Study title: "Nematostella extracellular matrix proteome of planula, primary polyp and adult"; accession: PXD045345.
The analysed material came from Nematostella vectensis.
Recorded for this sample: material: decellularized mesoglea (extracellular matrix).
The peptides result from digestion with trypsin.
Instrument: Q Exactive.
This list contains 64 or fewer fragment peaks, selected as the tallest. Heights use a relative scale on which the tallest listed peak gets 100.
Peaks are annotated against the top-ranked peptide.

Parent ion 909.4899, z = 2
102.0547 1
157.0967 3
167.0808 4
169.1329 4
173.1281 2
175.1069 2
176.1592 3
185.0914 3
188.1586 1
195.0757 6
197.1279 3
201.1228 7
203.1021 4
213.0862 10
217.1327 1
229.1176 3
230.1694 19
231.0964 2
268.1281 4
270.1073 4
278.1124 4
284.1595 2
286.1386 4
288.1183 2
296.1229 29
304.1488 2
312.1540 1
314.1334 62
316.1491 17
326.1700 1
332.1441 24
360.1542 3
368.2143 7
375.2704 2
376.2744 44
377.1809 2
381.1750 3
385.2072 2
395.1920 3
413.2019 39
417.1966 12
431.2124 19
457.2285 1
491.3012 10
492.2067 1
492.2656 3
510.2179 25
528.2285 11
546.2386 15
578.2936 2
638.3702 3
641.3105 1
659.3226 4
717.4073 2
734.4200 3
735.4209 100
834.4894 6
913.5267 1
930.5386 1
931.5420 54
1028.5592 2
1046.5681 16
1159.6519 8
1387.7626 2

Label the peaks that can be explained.
376.2744 y1, 491.3012 y2, 638.3702 y3, 735.4209 y4, 834.4894 y5, 931.5420 y6, 1046.5681 y7, 1159.6519 y8, 1387.7626 y10, 231.0964 b2, 332.1441 b3, 431.2124 b4, 546.2386 b5, 659.3226 b6, 717.4073 y4-H2O, 913.5267 y6-H2O, 1028.5592 y7-H2O, 213.0862 b2-H2O, 314.1334 b3-H2O, 413.2019 b4-H2O, 528.2285 b5-H2O, 641.3105 b6-H2O, 102.0547 a1, 203.1021 a2, 304.1488 a3, 169.1329 internal PV-CO, 173.1281 internal TV-CO, 197.1279 internal PV, 201.1228 internal TV, 229.1176 internal DI, 312.1540 internal DPV, 316.1491 internal TVD, 326.1700 internal IDP, 360.1542 internal PFD, 417.1966 internal TTVD, 457.2285 internal DIID, 230.1694 intact tag

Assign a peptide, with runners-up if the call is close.
(+42.01)-STTVDIIDPVPFDK(+229.16) (99%)

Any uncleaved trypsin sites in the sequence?
Missed sites: 0.

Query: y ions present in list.
y1, y2, y3, y4, y5, y6, y7, y8 and y10.